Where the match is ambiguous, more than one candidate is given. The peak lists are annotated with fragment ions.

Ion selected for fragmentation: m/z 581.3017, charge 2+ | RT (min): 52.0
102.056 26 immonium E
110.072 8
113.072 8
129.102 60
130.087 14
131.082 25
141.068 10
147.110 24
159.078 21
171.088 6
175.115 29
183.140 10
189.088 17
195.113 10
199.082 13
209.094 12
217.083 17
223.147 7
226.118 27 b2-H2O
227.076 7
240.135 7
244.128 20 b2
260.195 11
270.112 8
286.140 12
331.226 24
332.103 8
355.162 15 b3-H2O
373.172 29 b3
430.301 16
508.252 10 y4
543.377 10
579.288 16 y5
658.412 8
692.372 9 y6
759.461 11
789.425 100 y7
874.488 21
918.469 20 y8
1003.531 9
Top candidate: DKEPLAAFDR - strong
Chemical formula: C51H80N14O17
Calculated monoisotopic mass: 1160.5826 Da
Precursor mass error: +5.4 ppm
Backbone bonds with an ion: 5 of 9
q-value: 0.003
Precursor neutral mass: 1160.589 Da

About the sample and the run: Origin (species): Solanum tuberosum. Sample conditions: material: tuber tissue. The digestion used trypsin. The data come from Q Exactive.